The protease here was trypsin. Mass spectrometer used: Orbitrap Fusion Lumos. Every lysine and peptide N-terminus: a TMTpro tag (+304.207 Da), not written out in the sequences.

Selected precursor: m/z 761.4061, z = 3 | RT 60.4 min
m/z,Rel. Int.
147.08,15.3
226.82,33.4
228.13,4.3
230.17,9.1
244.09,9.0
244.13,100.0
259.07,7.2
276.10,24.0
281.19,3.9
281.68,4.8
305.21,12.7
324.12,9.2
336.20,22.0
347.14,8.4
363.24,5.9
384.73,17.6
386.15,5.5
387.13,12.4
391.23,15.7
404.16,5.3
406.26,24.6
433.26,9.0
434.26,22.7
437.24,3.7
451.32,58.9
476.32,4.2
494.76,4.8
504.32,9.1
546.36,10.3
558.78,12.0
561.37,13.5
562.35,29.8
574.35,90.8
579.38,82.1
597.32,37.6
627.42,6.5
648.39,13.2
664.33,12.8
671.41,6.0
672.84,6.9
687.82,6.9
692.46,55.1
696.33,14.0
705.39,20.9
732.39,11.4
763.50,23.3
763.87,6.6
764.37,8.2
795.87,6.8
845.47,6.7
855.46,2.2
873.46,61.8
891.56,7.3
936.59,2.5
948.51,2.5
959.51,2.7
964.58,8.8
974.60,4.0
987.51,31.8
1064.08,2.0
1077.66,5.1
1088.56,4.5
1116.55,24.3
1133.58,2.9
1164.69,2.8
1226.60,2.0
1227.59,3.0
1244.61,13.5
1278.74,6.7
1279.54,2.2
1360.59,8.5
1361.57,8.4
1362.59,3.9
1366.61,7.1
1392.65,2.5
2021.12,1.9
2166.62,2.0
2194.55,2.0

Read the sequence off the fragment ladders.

Precursor (3+) at m/z 761.4061: neutral mass 2281.196 Da.

y series, C-terminal end first, starting from the mass of water plus a proton (19.018):
y1 451.32: +432.30 = K(+304.21)
y2 579.38: +128.06 = Q
y3 692.46: +113.08 = L/I
y4 763.50: +71.04 = A
y5 891.56: +128.06 = Q
Gap between the last y ion and the whole peptide (MH+): 1390.64 = an unresolved gap

b series from the N-terminal end, starting value H+ (1.007):
b1 434.26: +433.25 = E with the terminal +304.21
b2 597.32: +163.06 = Y
b4 873.46: +276.14 = possibly L/I + Y (order not shown)
b5 987.51: +114.05 = N
b6 1116.55: +129.04 = E
b7 1244.61: +128.06 = Q

Between the cleavages of b 1244.61 and y 891.56, by the precursor mass: 147.04 = M(+15.99)

Result: EY(276.14 Da)NEQM(+15.99)QALQK, incomplete where a mass is shown. L is written for L/I.

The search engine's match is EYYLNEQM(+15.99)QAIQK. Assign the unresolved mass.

276.14: YL, 276.147 by calculation
Peptide mass: 2281.191 Da (calculated).

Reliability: 99%
Explained peaks:
- 451.32: y1
- 579.38: y2
- 692.46: y3
- 763.50: y4
- 891.56: y5
- 434.26: b1
- 597.32: b2
- 873.46: b4
- 987.51: b5
- 1116.55: b6
- 1244.61: b7
- 561.37: y2-H2O
- 562.35: y2-NH3
- 281.68: y2-NH3²⁺
- 974.60: y6-CH4SO
- 855.46: b4-H2O
- 1226.60: b7-H2O
- 1227.59: b7-NH3
- 406.26: a1
- 732.39: a3
- 845.47: a4
- 959.51: a5
- 1088.56: a6
- 228.13: int. LN
- 244.09: int. NE
- 276.10: int. QM(+15.99)
- 347.14: int. M(+15.99)QA
- 404.16: int. QM(+15.99)Q
- 305.21: whole tag